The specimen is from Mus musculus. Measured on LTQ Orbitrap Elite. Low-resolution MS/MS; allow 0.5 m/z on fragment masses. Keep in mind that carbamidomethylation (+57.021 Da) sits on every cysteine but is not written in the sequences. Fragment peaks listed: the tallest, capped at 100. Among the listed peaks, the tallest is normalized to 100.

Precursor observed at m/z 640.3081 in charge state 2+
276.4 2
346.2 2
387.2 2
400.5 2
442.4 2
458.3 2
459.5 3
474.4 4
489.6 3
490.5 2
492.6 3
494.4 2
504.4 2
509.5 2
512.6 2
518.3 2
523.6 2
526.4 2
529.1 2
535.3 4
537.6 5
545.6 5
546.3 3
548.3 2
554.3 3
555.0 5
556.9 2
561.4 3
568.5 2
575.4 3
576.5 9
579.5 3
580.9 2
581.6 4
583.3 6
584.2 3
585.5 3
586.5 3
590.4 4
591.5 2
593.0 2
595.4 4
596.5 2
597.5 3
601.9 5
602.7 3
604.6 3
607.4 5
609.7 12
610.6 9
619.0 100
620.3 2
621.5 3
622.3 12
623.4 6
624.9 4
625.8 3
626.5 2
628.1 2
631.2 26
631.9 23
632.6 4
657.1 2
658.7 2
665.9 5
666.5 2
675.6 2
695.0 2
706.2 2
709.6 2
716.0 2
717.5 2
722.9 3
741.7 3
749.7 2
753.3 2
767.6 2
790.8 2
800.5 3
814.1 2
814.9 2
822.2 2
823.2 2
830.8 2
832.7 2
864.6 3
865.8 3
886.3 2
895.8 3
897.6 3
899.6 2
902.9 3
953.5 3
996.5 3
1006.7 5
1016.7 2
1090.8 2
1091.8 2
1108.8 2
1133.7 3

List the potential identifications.
[Acetyl]-EAEHGFSPVHK, probability 90%

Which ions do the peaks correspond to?
631.2 is precursor-H2O^2 | 800.5 is b(7) | 996.5 is b(9)